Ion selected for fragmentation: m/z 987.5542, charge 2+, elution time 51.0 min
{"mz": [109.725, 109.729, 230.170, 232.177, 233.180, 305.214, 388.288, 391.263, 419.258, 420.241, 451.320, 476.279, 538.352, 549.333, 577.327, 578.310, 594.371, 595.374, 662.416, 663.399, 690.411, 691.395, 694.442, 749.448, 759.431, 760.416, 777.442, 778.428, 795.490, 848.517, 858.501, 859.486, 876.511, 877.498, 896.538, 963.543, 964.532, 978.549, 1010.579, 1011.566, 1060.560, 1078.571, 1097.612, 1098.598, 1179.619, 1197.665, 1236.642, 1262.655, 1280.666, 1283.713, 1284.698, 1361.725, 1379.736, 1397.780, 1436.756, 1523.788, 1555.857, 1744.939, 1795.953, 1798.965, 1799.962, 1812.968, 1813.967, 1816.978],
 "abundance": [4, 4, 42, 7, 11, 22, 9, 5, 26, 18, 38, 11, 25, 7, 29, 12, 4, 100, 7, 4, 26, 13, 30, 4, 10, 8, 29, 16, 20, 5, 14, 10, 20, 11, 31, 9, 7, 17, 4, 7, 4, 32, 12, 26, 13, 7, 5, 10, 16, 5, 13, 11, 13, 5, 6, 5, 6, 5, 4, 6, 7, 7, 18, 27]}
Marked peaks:
m/z 451.320: y1
m/z 538.352: y2
m/z 595.374: y3
m/z 694.442: y4
m/z 795.490: y5
m/z 896.538: y6
m/z 1011.566: y7
m/z 1098.598: y8
m/z 1197.665: y9
m/z 1284.698: y10
m/z 1397.780: y11
m/z 1555.857: y13
m/z 778.428: y13++
m/z 419.258: b1
m/z 476.279: b2
m/z 577.327: b3
m/z 690.411: b4
m/z 777.442: b5
m/z 876.511: b6
m/z 963.543: b7
m/z 1078.571: b8
m/z 1179.619: b9
m/z 1280.666: b10
m/z 1379.736: b11
m/z 1436.756: b12
m/z 1523.788: b13
m/z 759.431: b5-H2O
m/z 760.416: b5-NH3
m/z 858.501: b6-H2O
m/z 859.486: b6-NH3
m/z 1060.560: b8-H2O
m/z 1262.655: b10-H2O
m/z 1361.725: b11-H2O
m/z 391.263: a1
m/z 549.333: a3
m/z 662.416: a4
m/z 749.448: a5
m/z 848.517: a6
m/z 978.549: prec-H2O++
m/z 305.214: cleaved tag
ID: [TMTpro]-NGTLSVSDTTVGSK[TMTpro]
ID confidence: very strong
Mods: a TMTpro tag on the N-terminus and a TMTpro tag on K14; Formula: C71[13C]14H146N18[15N]4O30; Theoretical neutral mass: 1973.0926 Da; Intensity explained: 74%; Bond coverage: 13 of 13; From protein: Nucleolar protein 10 (NOL10, Q9BSC4); Position in protein: 628-641

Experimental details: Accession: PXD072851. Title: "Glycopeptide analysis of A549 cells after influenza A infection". Experimental condition: organism: Homo sapiens; influenza A virus; strain: A549; material: cells; fraction: F14. The digest was prepared with trypsin. Peptide fragmentation: HCD.